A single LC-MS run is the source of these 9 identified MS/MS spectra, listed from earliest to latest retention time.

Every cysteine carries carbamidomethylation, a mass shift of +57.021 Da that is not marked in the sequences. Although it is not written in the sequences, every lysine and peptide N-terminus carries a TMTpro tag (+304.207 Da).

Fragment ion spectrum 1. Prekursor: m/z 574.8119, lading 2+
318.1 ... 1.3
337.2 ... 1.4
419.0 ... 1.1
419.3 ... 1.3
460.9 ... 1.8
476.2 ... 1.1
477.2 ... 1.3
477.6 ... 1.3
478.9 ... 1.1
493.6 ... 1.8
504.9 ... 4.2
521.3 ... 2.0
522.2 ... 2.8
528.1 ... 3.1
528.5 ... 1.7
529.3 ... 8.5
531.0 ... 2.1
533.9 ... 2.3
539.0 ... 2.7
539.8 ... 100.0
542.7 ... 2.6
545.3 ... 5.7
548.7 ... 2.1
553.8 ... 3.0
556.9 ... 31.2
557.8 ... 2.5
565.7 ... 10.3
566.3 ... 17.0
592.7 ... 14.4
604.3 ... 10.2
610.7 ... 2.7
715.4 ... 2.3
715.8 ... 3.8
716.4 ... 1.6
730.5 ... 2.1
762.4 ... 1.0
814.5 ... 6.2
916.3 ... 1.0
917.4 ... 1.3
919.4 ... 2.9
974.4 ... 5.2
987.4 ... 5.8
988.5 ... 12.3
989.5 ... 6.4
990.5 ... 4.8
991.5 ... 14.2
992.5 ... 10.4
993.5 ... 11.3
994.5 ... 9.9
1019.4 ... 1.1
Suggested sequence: NGQPICR
Posterior probability: 0.90
Next best: none close
Peak identities: 545.3 -> y4 | 730.5 -> y6 | 604.3 -> b3 | 814.5 -> b5 | 974.4 -> b6 | 528.1 -> y4-NH3 | 565.7 -> precursor-H2O 2+

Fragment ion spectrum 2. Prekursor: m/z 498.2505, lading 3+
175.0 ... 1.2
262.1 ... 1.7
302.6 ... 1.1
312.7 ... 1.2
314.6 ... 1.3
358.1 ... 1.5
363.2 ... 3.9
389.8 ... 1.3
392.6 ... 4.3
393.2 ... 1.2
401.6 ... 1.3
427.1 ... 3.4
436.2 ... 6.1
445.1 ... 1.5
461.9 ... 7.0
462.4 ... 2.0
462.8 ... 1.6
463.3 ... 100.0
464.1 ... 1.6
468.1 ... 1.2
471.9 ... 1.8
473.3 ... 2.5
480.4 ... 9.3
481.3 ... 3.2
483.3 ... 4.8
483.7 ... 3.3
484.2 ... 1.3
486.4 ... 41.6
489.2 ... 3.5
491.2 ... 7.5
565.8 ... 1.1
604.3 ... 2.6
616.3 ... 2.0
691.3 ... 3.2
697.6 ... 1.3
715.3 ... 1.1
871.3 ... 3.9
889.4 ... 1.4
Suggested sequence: YCSSSLQTSR
Posterior probability: 0.90
Next best: none close
Source protein: 3-ketoacyl-CoA thiolase, Acetyl-CoA acetyltransferase (KY5_3277, A0A291Q9Z2)
Species: Streptomyces formicae
Peak identities: 363.2 -> y3 | 491.2 -> y4 | 604.3 -> y5 | 691.3 -> y6 | 889.4 -> b5 | 616.3 -> b8 2+ | 473.3 -> y4-H2O | 871.3 -> b5-H2O | 436.2 -> b5-H2O 2+

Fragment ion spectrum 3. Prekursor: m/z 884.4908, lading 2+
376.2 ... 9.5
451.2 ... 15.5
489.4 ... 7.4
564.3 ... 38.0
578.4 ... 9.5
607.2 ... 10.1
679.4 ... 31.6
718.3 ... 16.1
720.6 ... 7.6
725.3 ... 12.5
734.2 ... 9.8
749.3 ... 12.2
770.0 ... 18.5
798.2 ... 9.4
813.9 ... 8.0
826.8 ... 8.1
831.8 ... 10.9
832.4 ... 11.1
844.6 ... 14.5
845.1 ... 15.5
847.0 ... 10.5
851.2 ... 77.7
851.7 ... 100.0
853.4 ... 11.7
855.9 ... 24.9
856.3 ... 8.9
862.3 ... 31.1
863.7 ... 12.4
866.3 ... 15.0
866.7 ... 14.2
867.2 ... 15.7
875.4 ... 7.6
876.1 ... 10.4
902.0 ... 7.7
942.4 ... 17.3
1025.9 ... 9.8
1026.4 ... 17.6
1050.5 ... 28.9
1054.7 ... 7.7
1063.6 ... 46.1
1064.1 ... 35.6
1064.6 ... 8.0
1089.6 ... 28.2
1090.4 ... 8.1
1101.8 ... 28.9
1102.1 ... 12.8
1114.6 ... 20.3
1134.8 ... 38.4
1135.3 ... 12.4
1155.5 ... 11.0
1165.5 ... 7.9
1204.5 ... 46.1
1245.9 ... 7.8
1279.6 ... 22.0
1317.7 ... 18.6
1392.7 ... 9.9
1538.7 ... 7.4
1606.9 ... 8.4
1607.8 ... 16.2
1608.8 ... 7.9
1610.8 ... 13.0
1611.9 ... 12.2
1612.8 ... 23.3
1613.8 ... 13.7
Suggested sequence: AINDNAADDIK
Posterior probability: 0.99
Next best: none close
Source protein: Malate dehydrogenase (mdh, A0A291QDZ5)
Species: Streptomyces formicae
Peak identities: 451.2 -> y1 | 564.3 -> y2 | 679.4 -> y3 | 1050.5 -> y7 | 1165.5 -> y8 | 1279.6 -> y9 | 1392.7 -> y10 | 376.2 -> b1 | 489.4 -> b2 | 718.3 -> b4 | 832.4 -> b5 | 1089.6 -> b8 | 1204.5 -> b9 | 1317.7 -> b10 | 1090.4 -> b8 iso1

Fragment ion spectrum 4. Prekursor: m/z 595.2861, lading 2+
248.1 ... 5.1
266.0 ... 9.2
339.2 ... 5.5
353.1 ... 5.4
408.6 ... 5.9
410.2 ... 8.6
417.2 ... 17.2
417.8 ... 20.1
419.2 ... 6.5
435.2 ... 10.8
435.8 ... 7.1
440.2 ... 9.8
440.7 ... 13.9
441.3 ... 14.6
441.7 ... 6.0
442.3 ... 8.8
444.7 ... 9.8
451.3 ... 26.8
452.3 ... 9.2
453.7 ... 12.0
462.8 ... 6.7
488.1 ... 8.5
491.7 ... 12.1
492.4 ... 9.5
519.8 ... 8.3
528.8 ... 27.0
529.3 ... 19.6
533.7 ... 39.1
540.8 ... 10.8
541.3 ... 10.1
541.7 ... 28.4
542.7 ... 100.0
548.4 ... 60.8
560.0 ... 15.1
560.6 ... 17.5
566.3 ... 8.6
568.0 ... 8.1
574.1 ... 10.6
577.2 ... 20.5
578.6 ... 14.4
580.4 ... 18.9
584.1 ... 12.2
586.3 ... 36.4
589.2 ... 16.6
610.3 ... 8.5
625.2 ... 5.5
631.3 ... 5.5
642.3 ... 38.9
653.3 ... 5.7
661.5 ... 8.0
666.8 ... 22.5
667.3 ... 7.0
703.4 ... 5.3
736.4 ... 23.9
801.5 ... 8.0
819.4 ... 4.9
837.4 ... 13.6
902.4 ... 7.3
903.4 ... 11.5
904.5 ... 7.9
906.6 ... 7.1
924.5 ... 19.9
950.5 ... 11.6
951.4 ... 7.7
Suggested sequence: HFFTSCS
Posterior probability: 0.98
Next best: none close
Source protein: VCBS repeat-containing protein (KY5_8032c, A0A291QMH7)
Species: Streptomyces formicae
Peak identities: 266.0 -> y2 | 353.1 -> y3 | 589.2 -> b2 | 736.4 -> b3 | 837.4 -> b4 | 924.5 -> b5 | 542.7 -> b6 2+ | 248.1 -> y2-H2O | 819.4 -> b4-H2O | 906.6 -> b5-H2O | 586.3 -> precursor-H2O 2+

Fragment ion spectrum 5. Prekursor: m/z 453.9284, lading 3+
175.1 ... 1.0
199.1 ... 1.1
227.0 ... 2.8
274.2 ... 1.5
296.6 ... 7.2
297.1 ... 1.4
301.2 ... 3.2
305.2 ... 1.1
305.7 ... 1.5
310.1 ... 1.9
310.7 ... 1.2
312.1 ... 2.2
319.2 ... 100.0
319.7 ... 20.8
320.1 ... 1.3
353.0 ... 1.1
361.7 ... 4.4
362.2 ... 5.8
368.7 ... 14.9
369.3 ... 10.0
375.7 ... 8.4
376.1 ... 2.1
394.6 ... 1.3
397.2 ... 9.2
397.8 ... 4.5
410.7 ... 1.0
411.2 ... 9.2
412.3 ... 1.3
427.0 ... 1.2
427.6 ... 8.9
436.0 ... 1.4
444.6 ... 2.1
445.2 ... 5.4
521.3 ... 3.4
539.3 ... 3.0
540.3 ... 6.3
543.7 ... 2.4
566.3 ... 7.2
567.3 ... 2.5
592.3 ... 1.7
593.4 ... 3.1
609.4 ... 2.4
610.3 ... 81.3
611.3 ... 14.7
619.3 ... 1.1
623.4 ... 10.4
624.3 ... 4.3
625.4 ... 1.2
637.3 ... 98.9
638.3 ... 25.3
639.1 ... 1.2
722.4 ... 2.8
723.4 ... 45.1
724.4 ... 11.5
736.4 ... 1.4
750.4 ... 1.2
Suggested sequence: FSALPEHVR
Posterior probability: 0.99
Next best: none close
Source protein: Serine-protein kinase RsbW (KY5_4361, A0A291QCE6)
Species: Streptomyces formicae
Peak identities: 411.2 -> y3 | 540.3 -> y4 | 637.3 -> y5 | 319.2 -> y5 2+ | 375.7 -> y6 2+ | 539.3 -> b2 | 610.3 -> b3 | 723.4 -> b4 | 362.2 -> b4 2+ | 521.3 -> b2-H2O | 412.3 -> y3 iso1 | 611.3 -> b3 iso1 | 638.3 -> y5 iso1 | 724.4 -> b4 iso1

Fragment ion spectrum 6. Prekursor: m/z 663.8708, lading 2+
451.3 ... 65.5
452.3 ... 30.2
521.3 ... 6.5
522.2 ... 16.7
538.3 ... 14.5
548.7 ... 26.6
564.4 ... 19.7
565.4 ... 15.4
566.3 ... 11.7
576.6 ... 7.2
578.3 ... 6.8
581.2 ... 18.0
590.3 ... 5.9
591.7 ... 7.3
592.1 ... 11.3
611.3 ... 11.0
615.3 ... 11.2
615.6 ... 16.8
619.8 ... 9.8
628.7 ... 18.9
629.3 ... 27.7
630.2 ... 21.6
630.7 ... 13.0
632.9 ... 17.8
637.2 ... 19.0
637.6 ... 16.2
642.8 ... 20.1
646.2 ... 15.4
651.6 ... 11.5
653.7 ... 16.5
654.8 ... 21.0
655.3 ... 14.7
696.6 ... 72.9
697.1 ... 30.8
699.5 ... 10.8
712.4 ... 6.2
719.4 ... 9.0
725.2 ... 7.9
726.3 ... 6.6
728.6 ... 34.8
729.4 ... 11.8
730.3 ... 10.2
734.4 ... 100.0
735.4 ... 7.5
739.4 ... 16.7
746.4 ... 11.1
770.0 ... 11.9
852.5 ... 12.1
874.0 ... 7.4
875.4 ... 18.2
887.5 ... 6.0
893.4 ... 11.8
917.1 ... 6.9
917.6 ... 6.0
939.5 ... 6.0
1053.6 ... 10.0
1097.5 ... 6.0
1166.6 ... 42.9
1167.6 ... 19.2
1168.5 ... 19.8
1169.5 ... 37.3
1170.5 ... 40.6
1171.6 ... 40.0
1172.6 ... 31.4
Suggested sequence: FESALSNVR
Posterior probability: 0.90
Next best: none close
Source protein: Trypsin-co-occurring domain-containing protein (KY5_6889, A0A291QK50)
Species: Streptomyces formicae
Peak identities: 746.4 -> y7 | 875.4 -> y8 | 581.2 -> b2 | 739.4 -> b4 | 852.5 -> b5 | 939.5 -> b6 | 1053.6 -> b7 | 654.8 -> precursor-H2O 2+

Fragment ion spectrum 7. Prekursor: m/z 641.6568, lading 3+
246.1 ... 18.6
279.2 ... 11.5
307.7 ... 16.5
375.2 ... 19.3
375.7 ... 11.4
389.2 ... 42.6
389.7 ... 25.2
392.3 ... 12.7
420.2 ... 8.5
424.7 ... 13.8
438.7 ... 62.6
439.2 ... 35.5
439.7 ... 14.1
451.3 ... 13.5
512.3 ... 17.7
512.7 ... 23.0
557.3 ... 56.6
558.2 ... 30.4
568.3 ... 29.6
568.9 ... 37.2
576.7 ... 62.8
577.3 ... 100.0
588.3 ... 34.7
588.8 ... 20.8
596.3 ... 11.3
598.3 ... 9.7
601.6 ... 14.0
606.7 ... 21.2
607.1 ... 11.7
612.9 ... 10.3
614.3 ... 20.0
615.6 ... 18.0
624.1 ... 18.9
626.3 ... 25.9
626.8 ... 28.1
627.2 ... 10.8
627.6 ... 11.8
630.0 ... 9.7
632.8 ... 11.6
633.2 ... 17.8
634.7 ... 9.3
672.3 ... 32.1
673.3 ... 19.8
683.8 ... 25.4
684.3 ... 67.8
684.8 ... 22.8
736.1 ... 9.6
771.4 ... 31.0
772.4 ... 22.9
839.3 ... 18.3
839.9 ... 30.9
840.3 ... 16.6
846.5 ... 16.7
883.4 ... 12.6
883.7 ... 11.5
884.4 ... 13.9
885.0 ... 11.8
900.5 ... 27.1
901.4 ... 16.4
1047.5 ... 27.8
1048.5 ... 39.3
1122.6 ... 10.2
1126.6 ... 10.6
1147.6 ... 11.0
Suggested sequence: DHGYVFEVDPVDAR
Posterior probability: 0.99
Next best: none close
Source protein: Secreted protein (KY5_1819c, A0A291Q5S1)
Species: Streptomyces formicae
Peak identities: 246.1 -> y2 | 672.3 -> y6 | 771.4 -> y7 | 900.5 -> y8 | 1047.5 -> y9 | 420.2 -> b1 | 614.3 -> b3 | 307.7 -> b3 2+ | 389.2 -> b4 2+ | 438.7 -> b5 2+ | 512.3 -> b6 2+ | 576.7 -> b7 2+ | 626.8 -> b8 2+ | 839.9 -> b12 2+ | 883.4 -> y8-NH3 | 596.3 -> b3-H2O | 392.3 -> a1 | 279.2 -> b2 2+ or y5 2+ | 557.3 -> y5 or b2 | 683.8 -> y12 2+ or b9 2+ | 901.4 -> y8 iso1

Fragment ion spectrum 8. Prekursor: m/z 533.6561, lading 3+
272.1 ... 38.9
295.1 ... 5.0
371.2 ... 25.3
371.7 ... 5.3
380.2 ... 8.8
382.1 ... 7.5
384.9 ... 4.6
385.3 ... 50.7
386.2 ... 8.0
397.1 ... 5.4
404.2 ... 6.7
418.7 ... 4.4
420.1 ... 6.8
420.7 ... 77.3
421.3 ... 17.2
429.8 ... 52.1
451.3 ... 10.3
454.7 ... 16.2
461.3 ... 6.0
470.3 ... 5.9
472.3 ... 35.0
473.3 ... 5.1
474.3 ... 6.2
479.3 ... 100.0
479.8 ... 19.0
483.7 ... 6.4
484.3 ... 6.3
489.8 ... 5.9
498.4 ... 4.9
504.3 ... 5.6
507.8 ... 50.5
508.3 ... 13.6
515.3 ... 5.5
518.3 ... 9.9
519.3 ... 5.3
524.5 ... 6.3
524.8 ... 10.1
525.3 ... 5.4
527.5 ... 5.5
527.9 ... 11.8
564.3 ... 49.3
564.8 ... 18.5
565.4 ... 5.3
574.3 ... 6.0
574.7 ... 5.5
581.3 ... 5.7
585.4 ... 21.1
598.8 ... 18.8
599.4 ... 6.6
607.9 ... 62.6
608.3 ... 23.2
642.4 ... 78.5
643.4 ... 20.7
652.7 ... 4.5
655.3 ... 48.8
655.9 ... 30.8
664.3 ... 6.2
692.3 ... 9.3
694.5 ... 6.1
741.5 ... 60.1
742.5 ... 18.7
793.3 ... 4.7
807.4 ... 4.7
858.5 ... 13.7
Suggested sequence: GVGPGSVVGLSLPR
Posterior probability: 0.99
Next best: none close
Source protein: Siderophore biosynthesis non-ribosomal peptide synthetase modules, Bacillibactin synthetase component F (KY5_0303c, A0A291Q0R2)
Species: Streptomyces formicae
Peak identities: 272.1 -> y2 | 385.3 -> y3 | 472.3 -> y4 | 585.4 -> y5 | 642.4 -> y6 | 741.5 -> y7 | 371.2 -> y7 2+ | 420.7 -> y8 2+ | 461.3 -> b2 | 518.3 -> b3 | 858.5 -> b7 | 429.8 -> b7 2+ | 479.3 -> b8 2+ | 507.8 -> b9 2+ | 564.3 -> b10 2+ | 607.9 -> b11 2+ | 598.8 -> b11-H2O 2+ | 527.9 -> precursor-H2O 3+ | 386.2 -> y3 iso1 | 473.3 -> y4 iso1 | 643.4 -> y6 iso1 | 742.5 -> y7 iso1

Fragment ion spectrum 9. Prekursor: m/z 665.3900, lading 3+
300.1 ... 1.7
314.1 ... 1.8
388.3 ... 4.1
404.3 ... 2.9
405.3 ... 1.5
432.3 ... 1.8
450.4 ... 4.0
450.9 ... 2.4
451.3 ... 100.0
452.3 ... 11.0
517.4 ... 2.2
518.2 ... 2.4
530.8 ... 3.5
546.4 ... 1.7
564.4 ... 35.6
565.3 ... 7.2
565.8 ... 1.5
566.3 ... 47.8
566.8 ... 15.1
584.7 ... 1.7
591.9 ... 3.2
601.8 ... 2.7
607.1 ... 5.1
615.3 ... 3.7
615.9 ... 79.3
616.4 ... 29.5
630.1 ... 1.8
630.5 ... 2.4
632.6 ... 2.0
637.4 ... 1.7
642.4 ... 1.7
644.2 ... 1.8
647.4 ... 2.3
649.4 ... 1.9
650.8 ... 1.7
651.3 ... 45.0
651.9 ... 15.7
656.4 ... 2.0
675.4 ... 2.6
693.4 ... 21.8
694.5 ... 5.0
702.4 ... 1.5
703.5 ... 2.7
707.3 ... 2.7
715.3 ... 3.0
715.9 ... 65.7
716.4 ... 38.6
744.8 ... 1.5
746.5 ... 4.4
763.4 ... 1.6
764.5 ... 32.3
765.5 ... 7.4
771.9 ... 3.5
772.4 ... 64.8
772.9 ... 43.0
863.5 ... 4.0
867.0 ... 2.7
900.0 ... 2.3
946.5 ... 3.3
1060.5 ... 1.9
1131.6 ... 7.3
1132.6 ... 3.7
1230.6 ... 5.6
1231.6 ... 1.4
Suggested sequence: VIGEGWNAVAELK
Posterior probability: 0.99
Next best: none close
Source protein: MucB/RseB N-terminal domain-containing protein (KY5_4729, A0A291QE18)
Species: Streptomyces formicae
Peak identities: 451.3 -> y1 | 564.4 -> y2 | 693.4 -> y3 | 764.5 -> y4 | 863.5 -> y5 | 404.3 -> b1 | 517.4 -> b2 | 703.5 -> b4 | 946.5 -> b6 | 1060.5 -> b7 | 530.8 -> b7 2+ | 1131.6 -> b8 | 566.3 -> b8 2+ | 1230.6 -> b9 | 615.9 -> b9 2+ | 651.3 -> b10 2+ | 715.9 -> b11 2+ | 772.4 -> b12 2+ | 746.5 -> y4-H2O | 452.3 -> y1 iso1 | 565.3 -> y2 iso1 | 694.5 -> y3 iso1 | 765.5 -> y4 iso1 | 1132.6 -> b8 iso1 | 1231.6 -> b9 iso1

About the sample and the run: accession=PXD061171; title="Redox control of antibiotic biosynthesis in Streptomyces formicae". The sample originates from Streptomyces formicae. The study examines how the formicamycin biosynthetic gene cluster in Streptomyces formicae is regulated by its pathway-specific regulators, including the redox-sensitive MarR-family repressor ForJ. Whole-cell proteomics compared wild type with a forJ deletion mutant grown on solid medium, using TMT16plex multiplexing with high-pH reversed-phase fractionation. The sample: material: whole-cell biomass; medium: SFM agar; time: 5 days growth. Digestion enzyme: trypsin. Spectra from Orbitrap Eclipse, fragmentation method CID. The fragment scans are low resolution (about ±0.5 m/z).